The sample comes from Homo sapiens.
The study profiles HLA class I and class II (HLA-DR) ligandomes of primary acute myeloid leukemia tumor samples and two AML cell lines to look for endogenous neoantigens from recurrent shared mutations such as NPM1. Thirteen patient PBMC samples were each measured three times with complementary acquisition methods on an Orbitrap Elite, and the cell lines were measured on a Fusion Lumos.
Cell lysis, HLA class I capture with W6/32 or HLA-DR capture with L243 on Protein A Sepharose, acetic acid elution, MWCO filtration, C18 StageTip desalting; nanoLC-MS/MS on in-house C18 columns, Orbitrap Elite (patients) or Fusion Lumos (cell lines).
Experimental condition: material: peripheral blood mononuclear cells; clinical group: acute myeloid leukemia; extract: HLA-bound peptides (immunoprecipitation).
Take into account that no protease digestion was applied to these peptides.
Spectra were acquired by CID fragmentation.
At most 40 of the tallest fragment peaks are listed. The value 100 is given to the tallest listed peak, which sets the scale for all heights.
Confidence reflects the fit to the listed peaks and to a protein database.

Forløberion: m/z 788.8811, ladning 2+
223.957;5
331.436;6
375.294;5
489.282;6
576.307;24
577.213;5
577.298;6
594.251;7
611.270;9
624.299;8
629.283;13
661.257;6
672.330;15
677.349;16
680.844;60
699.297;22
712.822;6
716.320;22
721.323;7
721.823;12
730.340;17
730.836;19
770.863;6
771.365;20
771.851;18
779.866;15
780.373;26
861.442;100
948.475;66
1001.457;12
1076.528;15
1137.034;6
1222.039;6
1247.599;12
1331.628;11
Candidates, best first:
1) SELGNQSPSTSSRQV - 99%
Mods: none
Chemical formula: C62H105N21O27
Calculated monoisotopic mass: 1575.7489 Da
Bond coverage: 10 of 14
Organism: Homo sapiens
Precursor neutral mass: 1575.748 Da
Order not fixed by the main ion series: S1-E2, G4-N5, P8-S9, S12-R13
Peak identities: 489.282 y4, 576.307 y5, 677.349 y6, 861.442 y8, 948.475 y9, 1076.528 y10, 1247.599 y12, 624.299 y12^2+, 680.844 y13^2+, 629.283 b6, 716.320 b7, 1001.457 b10, 1331.628 b13, 730.340 b14^2+, 672.330 y13-NH3^2+, 611.270 b6-H2O, 699.297 b7-NH3, 721.323 b14-H2O^2+, 721.823 b14-NH3^2+, 779.866 parent-H2O^2+, 780.373 parent-NH3^2+, 730.836 b14^2+ iso1